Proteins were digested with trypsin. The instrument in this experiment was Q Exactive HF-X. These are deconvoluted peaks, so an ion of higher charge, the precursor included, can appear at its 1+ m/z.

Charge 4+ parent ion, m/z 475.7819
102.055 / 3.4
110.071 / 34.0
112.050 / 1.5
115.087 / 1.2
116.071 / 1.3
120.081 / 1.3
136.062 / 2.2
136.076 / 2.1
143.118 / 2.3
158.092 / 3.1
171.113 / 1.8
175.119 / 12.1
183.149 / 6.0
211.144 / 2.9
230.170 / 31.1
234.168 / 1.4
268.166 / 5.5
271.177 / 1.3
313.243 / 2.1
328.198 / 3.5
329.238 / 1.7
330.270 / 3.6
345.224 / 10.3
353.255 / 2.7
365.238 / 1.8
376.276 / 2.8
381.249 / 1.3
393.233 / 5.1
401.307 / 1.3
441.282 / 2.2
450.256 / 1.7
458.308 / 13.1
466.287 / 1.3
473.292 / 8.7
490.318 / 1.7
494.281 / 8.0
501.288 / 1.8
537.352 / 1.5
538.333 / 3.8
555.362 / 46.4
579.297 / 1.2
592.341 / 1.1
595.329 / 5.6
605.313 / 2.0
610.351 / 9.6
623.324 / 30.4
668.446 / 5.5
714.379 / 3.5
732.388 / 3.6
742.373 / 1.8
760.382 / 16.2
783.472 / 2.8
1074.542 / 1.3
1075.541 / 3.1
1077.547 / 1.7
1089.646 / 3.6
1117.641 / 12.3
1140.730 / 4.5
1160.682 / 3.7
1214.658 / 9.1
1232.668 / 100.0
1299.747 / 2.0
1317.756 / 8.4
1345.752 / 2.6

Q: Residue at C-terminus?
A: Arginine, written R.

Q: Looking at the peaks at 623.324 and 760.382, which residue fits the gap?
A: Here the gap is 137.058, a match for histidine (H) with its residue mass of 137.059.

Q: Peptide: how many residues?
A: 12 amino acid residues.

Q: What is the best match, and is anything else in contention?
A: (+229.16)-YTEHK(+229.16)DIPLGIR
ID confidence: 99%

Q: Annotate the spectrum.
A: imm. E 102.055 | imm. H 110.071 | imm. Y 136.076 | int. LG-CO 143.118 | y1-NH3 158.092 | int. LG 171.113 | y1 175.119 | int. IP-CO 183.149 | int. IP 211.144 | tag ion 230.170 | int. PLG 268.166 | y2-NH3 271.177 | y3-NH3 328.198 | y3 345.224 | a1 365.238 | int. IPLG 381.249 | b1 393.233 | y4-NH3 441.282 | y4 458.308 | a2 466.287 | int. K(+229.16)D 473.292 | b2 494.281 | y5-NH3 538.333 | y5 555.362 | a3 595.329 | b3-H2O 605.313 | int. HK(+229.16)D 610.351 | b3 623.324 | y6 668.446 | a4 732.388 | b4-H2O 742.373 | b4 760.382 | y7 783.472 | a5 1089.646 | b5 1117.641 | y8 1140.730 | b6-H2O 1214.658 | b6 1232.668 | a7 1317.756 | b7 1345.752

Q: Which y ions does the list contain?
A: y1, y3, y4, y5, y6, y7 and y8.